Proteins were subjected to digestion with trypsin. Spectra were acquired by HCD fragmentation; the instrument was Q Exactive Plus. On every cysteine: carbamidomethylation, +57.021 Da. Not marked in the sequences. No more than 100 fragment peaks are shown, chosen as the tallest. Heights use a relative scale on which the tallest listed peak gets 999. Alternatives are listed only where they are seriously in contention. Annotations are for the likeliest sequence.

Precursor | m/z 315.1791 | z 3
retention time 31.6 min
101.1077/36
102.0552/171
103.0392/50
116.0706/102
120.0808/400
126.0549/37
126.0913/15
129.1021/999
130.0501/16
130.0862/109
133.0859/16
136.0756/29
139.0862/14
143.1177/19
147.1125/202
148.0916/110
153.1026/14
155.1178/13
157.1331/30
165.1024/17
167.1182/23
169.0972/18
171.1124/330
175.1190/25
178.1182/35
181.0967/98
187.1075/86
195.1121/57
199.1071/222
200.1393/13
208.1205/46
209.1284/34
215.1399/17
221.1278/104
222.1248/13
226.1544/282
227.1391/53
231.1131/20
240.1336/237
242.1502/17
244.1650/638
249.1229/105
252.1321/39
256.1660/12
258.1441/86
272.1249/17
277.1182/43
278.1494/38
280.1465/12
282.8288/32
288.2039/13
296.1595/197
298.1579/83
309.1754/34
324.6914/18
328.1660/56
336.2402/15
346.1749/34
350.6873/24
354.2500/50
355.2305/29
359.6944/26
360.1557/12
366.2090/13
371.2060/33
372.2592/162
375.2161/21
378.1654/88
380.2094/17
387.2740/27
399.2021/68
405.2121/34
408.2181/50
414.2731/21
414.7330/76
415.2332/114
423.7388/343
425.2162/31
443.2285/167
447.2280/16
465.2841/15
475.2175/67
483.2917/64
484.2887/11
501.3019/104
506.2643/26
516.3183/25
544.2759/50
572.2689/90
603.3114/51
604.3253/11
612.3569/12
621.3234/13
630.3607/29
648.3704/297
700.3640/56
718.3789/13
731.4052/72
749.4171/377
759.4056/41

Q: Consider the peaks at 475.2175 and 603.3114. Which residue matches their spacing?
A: gap=128.0939; residue=lysine (K); residue mass=128.0950

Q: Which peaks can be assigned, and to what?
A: y1+ +K (147.1125); y2+ +P (244.1650); y3++ +P (171.1124); b2+ +TF (249.1229); b3+ +P (346.1749); b4+ +E (475.2175); b5+ +K (603.3114); b6+ +P (700.3640); b6++ (350.6873); y1-H2O+ (129.1021); y1-NH3+ (130.0862); y2-H2O+ (226.1544); y2-NH3+ (227.1391); b2-H2O+ (231.1131); b3-H2O+ (328.1660); a2+ (221.1278); parent-H2O+++ (309.1754); K immonium (101.1077); E immonium (102.0552); F immonium (120.0808)

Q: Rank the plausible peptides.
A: TFPEKPPK
Match probability: 0.98

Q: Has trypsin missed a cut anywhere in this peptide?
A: Count: 0.